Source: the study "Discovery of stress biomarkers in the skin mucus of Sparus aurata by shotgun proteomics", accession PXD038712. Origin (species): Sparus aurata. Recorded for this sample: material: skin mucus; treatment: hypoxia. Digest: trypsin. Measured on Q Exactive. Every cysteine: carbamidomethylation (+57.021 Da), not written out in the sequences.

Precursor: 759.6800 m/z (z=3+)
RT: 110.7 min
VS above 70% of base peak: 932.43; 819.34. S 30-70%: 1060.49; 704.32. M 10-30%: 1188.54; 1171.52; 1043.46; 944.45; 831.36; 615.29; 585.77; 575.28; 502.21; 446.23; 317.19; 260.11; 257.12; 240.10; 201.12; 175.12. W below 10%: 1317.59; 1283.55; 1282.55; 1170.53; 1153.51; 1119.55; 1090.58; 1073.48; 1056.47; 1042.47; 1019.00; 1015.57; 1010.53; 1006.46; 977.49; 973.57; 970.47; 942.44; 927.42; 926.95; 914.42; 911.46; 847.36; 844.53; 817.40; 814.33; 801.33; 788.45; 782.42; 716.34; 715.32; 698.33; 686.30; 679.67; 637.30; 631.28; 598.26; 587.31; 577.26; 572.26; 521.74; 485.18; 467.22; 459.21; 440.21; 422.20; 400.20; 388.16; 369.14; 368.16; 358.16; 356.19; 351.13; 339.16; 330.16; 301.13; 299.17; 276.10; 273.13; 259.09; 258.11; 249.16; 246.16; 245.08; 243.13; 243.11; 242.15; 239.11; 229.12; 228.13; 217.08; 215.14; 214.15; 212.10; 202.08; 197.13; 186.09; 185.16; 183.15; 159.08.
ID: M(ox)QQNITDLEQQLDEEEAAR
Assignment confidence: 99%
Formula: C91H149N27O39S
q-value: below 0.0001
From protein: Myosin-9 (MYH9, A0A671YDP7)
Taxon: Sparus aurata
Neutral mass: 2276.018 Da
Order taken from the database: M1-Q2, Q3-I5, T6-D7
Peak annotations: 175.12: y1; 197.13: IT-H2O internal; 201.12: DL-CO internal; 212.10: b2-CH4SO; 214.15: QL-CO internal; 215.14: IT internal; 217.08: TD internal; 228.13: NI internal; 229.12: DL internal; 240.10: EQ-H2O internal; 242.15: QL internal; 243.11: QN internal; 243.13: LE internal; 245.08: DE internal; 246.16: y2; 257.12: QQ internal; 258.11: EQ internal; 259.09: EE internal; 276.10: b2; 317.19: y3; 330.16: ITD internal; 356.19: QNI internal; 358.16: DLE internal; 446.23: y4; 459.21: TDLE internal; 521.74: y9-H2O 2+; 575.28: y5; 585.77: y10-H2O 2+; 631.28: b5; 686.30: y6-H2O; 704.32: y6; 801.33: y7-H2O; 819.34: y7; 847.36: b7; 914.42: y8-H2O; 932.43: y8; 1042.47: y9-H2O; 1043.46: y9-NH3; 1060.49: y9; 1170.53: y10-H2O; 1171.52: y10-NH3; 1188.54: y10; 1317.59: y11